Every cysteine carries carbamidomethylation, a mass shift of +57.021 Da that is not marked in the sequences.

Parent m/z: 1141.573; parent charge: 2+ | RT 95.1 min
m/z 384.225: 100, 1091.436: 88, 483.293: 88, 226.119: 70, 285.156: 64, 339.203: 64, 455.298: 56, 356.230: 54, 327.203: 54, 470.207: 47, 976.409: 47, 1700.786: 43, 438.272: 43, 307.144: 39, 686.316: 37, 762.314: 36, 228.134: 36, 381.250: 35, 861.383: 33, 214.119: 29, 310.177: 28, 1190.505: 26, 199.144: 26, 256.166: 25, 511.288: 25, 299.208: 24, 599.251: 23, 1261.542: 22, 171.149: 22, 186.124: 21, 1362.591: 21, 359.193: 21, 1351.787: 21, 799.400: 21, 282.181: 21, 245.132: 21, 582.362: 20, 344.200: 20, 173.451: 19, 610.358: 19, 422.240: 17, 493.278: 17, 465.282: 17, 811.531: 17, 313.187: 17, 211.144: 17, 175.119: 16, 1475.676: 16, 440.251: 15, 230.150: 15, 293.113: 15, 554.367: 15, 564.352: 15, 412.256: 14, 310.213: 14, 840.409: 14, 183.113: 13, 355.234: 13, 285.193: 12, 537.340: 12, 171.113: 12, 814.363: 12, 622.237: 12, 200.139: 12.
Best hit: VVAGVGVPQLTAVN(deam)DVYEYCK, secure
PTMs: deamidation on N14
Formula: C102H160N24O33S
Species: Fusobacterium nucleatum
Matched peaks: 171.149 (a2) | 199.144 (b2) | 214.119 (internal GVG) | 228.134 (internal VAG) | 256.166 (internal VGV) | 285.156 (internal AGVG) | 299.208 (a4) | 307.144 (y2) | 313.187 (internal GVGV) | 327.203 (b4) | 339.203 (internal PQL) | 438.272 (internal VPQL) | 440.251 (internal PQLT) | 455.298 (a6) | 465.282 (b6-H2O) | 470.207 (y3) | 483.293 (b6) | 511.288 (internal PQLTA) | 554.367 (a7) | 564.352 (b7-H2O) | 582.362 (b7) | 599.251 (y4) | 610.358 (internal PQLTAV) | 762.314 (y5) | 861.383 (y6) | 976.409 (y7) | 1091.436 (y8) | 1190.505 (y9) | 1261.542 (y10) | 1362.591 (y11) | 1475.676 (y12) | 1700.786 (y14)

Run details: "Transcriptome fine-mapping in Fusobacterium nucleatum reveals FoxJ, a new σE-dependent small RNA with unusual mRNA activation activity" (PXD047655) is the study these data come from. Sample organism: Fusobacterium nucleatum subsp. nucleatum ATCC 23726. The sample: strain: ATCC 23726; material: cells; genome: NZ_CP028109.1. enzyme=trypsin. Data were collected with HCD fragmentation on Orbitrap Fusion.